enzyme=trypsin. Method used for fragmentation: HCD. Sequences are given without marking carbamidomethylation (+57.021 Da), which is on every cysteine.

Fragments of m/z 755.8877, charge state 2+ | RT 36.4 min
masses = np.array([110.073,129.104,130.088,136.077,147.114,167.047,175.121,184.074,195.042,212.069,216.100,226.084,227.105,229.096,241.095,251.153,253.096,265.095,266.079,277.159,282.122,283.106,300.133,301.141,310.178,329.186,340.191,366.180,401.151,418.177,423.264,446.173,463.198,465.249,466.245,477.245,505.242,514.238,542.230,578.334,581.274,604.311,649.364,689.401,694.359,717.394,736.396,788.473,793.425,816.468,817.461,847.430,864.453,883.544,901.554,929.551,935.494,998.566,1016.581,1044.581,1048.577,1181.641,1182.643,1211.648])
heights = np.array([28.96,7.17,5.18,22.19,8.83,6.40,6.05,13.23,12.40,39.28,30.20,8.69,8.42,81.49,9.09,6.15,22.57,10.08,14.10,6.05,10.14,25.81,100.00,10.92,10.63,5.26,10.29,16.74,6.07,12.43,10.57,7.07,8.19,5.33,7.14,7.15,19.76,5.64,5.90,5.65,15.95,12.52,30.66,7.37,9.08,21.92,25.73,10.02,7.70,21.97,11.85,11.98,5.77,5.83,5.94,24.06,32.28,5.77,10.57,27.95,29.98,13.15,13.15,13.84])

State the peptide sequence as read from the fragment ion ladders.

A neutral mass of 1509.761 Da follows from the precursor at m/z 755.8877 with charge 2+.

Series: y; read from: C-terminus; start: water plus a proton (19.018):
y1 147.114: +128.096 = K
y2 310.178: +163.064 = Y
y3 423.264: +113.086 = L/I
y5 649.364: +226.100 = a gap that fits E + P (order open)
y6 736.396: +87.032 = S
y7 864.453: +128.057 = Q
y8 935.494: +71.041 = A
y9 1048.577: +113.083 = L/I
y10 1211.648: +163.071 = Y
How far from the last y ion to MH+? 299.12 = a stretch that the mass alone does not identify

From the N-terminus, the b series, with one proton (1.007) as its origin:
b2 229.096: +228.089 = a gap that fits M + P, or N + N (order open)
b3 300.133: +71.037 = A
b4 463.198: +163.065 = Y

Reading, N- to C-terminus: {228.089}AYLAQS{226.100}LYK (unresolved stretches are given as masses). L is written for L/I.

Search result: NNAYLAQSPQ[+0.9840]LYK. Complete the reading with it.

Gap 228.089 -> NN (228.086)
Gap 226.100 -> PQ[+0.9840] (226.095)
Total: 1509.746 Da calculated, 1509.761 Da from the precursor.

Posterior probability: 0.99
Explained peaks: 147.11 (y1), 310.18 (y2), 423.26 (y3), 649.36 (y5), 736.40 (y6), 864.45 (y7), 935.49 (y8), 1048.58 (y9), 1211.65 (y10), 229.10 (b2), 300.13 (b3), 463.20 (b4), 129.10 (y1-H2O), 130.09 (y1-NH3), 847.43 (y7-NH3), 212.07 (b2-NH3), 282.12 (b3-H2O), 283.11 (b3-NH3), 446.17 (b4-NH3), 216.10 (int(QS)), 227.11 (int(PQ[+0.9840])), 277.16 (int(YL)), 340.19 (int(PQ[+0.9840]L)), 136.08 (immonium Y)